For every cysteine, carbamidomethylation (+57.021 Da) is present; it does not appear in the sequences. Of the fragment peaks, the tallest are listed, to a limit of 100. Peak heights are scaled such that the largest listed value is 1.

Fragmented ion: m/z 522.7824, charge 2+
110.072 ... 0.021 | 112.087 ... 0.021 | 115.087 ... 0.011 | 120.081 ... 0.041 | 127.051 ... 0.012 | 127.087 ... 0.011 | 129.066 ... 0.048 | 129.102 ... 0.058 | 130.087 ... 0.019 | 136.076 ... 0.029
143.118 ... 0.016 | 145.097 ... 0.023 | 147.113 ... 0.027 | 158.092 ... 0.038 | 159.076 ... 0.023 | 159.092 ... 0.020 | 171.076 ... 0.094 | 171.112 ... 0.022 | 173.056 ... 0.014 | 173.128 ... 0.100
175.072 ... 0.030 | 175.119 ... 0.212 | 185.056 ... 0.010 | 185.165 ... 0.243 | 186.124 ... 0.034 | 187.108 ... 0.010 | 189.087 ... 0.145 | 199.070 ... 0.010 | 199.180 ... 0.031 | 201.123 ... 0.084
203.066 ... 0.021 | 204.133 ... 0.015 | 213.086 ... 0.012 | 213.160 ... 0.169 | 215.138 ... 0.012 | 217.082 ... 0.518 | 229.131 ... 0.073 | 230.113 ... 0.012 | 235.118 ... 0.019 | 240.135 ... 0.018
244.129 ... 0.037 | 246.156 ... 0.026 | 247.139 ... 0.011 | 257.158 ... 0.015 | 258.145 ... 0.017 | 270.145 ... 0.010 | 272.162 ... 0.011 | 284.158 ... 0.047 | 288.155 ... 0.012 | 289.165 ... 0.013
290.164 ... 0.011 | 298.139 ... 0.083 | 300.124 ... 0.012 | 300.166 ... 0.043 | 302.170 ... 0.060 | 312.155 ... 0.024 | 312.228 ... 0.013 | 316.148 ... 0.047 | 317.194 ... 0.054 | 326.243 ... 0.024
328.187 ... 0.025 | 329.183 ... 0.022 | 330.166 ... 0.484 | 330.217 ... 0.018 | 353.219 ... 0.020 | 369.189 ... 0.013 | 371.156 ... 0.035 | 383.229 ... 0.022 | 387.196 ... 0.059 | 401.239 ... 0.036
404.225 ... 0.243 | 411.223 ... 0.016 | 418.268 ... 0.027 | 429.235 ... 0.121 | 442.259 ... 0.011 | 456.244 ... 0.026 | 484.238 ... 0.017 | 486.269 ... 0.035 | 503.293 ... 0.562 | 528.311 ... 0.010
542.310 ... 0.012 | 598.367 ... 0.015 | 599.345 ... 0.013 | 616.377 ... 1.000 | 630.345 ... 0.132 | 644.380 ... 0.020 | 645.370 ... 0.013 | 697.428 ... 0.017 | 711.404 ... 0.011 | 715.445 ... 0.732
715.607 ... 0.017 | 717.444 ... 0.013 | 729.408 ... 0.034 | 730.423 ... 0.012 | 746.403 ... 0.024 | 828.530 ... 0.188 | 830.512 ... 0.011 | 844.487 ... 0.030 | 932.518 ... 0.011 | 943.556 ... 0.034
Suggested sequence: DSLVPDSALK (0.90)
Molecular formula: C45H77N11O17; Monoisotopic mass: 1043.5499 Da; Error: +0.3 ppm; Intensity explained: 8%; Bonds covered: 5 of 9; Source protein: Fused malic enzyme oxidoreductase phosphotransacetylase (maeB1, Q1LIV8); Organism: Cupriavidus metallidurans; Stretches of unproven order: D1-S2, P5-D6, S7-L9
Ions assigned:
147.113 y1
418.268 y4
630.345 y6
729.408 y7
203.066 b2
316.148 b3
129.102 y1-18
130.087 y1-17
401.239 y4-17
258.145 y5-18^2+
711.404 y7-18
185.056 b2-18
298.139 b3-18
175.072 a2
288.155 a3
Looks chimeric with: TDIVIVSAAR [z=2] - y1 175.119, b2 217.082, y2 246.156, y3 317.194, b3 330.166, y4 404.225, b4 429.235, y5 503.293, y6 616.377, y7 715.445, y8 828.530, y9 943.556

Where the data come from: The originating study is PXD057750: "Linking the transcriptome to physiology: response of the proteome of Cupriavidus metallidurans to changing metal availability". The biological material was derived from Cupriavidus metallidurans CH34. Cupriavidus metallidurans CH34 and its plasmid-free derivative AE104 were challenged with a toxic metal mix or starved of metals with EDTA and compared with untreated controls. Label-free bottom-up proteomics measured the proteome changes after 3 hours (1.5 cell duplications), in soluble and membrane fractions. Sample conditions: medium: Tris-buffered mineral salt medium with sodium gluconate. Cleavage enzyme: trypsin. The spectra come from Orbitrap Exploris 480, and fragmentation was by HCD.